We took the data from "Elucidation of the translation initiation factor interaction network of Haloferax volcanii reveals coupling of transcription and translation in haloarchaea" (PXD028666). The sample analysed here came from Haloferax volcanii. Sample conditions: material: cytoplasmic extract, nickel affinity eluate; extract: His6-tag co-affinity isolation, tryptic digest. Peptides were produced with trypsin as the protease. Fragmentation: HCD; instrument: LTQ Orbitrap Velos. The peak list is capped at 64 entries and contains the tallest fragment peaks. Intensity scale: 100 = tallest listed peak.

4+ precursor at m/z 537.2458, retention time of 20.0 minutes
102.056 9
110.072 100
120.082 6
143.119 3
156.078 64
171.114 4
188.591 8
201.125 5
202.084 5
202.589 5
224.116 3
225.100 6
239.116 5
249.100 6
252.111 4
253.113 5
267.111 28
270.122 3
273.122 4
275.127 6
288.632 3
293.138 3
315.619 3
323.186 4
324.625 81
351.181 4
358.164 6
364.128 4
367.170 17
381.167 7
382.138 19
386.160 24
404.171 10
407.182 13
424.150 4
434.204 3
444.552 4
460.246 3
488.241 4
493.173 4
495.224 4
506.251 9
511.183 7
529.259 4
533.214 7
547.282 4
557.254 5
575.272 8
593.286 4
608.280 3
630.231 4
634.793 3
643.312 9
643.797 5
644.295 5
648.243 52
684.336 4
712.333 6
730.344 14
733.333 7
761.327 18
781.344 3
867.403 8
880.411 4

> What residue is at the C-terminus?
Histidine, H.

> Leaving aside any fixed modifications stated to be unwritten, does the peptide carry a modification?
Modifications to report: none.

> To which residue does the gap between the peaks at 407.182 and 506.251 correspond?
The step is 99.069; valine (V) has residue mass 99.068 and matches it.

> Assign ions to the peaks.
110.072 = imm. H; 324.625 = b5++; 156.078 = y1; 648.243 = b5; 267.111 = b2; 386.160 = b3-H2O; 382.138 = int. HED; 761.327 = b6; 730.344 = y7; 407.182 = y4; 404.171 = b3; 506.251 = y5; 102.056 = imm. E; 643.312 = y6; 867.403 = y8; 733.333 = a6; 381.167 = b6++; 511.183 = int. EHED; 533.214 = b4; 225.100 = int. HS; 249.100 = b2-H2O; 712.333 = y7-H2O; 275.127 = y2-H2O; 358.164 = int. EDI; 120.082 = imm. F; 202.589 = b3++; 644.295 = y12++ iso1; 239.116 = a2; 643.797 = y12++; 202.084 = int. SN; 252.111 = int. GGH; 495.224 = int. HEDI; 364.128 = int. HED-H2O; 630.231 = b5-H2O; 171.114 = int. VA; 351.181 = int. HVGG; 273.122 = int. ASN; 434.204 = y8++; 315.619 = b5-H2O++; 143.119 = int. VA-CO; 293.138 = y2; 634.793 = y12-H2O++; 608.280 = y11++

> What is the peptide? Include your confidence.
HEHEDIVASNFHSHVGGHH, very strong